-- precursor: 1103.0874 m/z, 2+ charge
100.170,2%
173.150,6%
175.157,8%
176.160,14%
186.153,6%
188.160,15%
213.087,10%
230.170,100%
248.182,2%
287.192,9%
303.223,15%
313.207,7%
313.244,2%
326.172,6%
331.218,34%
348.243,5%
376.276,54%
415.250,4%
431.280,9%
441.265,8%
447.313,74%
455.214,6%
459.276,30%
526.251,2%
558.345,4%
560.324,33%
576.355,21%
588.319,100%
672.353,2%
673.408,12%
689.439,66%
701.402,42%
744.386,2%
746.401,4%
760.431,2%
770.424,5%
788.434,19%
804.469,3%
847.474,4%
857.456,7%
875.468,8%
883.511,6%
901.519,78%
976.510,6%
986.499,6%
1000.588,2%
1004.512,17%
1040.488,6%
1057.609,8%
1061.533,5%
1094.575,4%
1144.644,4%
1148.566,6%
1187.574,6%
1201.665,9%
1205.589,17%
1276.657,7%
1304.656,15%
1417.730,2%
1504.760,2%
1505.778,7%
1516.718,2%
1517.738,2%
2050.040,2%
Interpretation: [TMT6plex]-TQEISSEGSGVPDLEAK[TMT6plex]
Estimated confidence: high
Modified residues: a TMT 6/10/11-plex tag on the N-terminus and a TMT 6/10/11-plex tag on K17
Formula: C88[13C]8H159N21[15N]2O35
Calculated mass: 2204.1578 Da
Mass error: +1.1 ppm
Intensity explained: 89%
Source protein: EH domain-binding protein 1-like protein 1 (Ehbp1l1, Q99MS7)
Protein's organism: Mus musculus
Order taken from the database: none
Matched peaks: 376.276 (y(1)); 447.313 (y(2)); 576.355 (y(3)); 689.439 (y(4)); 804.469 (y(5)); 901.519 (y(6)); 1000.588 (y(7)); 1057.609 (y(8)); 1144.644 (y(9)); 1201.665 (y(10)); 1417.730 (y(12)); 1504.760 (y(13)); 331.218 (b(1)); 459.276 (b(2)); 588.319 (b(3)); 701.402 (b(4)); 788.434 (b(5)); 875.468 (b(6)); 1004.512 (b(7)); 1061.533 (b(8)); 1148.566 (b(9)); 1205.589 (b(10)); 1304.656 (b(11)); 558.345 (y(3)-H2O); 883.511 (y(6)-H2O); 441.265 (b(2)-H2O); 770.424 (b(5)-H2O); 857.456 (b(6)-H2O); 986.499 (b(7)-H2O); 1187.574 (b(10)-H2O); 303.223 (a(1)); 431.280 (a(2)); 560.324 (a(3)); 673.408 (a(4)); 847.474 (a(6)); 976.510 (a(7)); 1276.657 (a(11)); 1094.575 (p-NH3++); 213.087 (PD internal); 326.172 (PDL internal); 455.214 (PDLE internal); 526.251 (PDLEA internal); 230.170 (tag ion)

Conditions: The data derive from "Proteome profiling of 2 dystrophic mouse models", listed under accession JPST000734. The biological material was derived from Mus musculus. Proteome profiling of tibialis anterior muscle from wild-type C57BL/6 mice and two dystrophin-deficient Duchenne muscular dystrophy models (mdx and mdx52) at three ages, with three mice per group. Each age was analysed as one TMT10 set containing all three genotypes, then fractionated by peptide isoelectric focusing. Muscle cryosections lysed in SDS, filter-aided digestion with trypsin, TMT10plex labelling, IPG-IEF pH 3.7-4.9 peptide fractionation; nanoLC C18 with DMSO/formic acid gradient, Q Exactive data-dependent top-5 HCD. Recorded for this sample: strain: C57BL/6 background; material: tibialis anterior muscle; health: mixed: healthy and Duchenne muscular dystrophy models; time: 80 weeks of age; multiplexed genotypes: wild type, mdx, mdx52 (3 mice each); fraction: IEF fraction 18. The protein sample was treated with trypsin for digestion. Acquired on Q Exactive with HCD.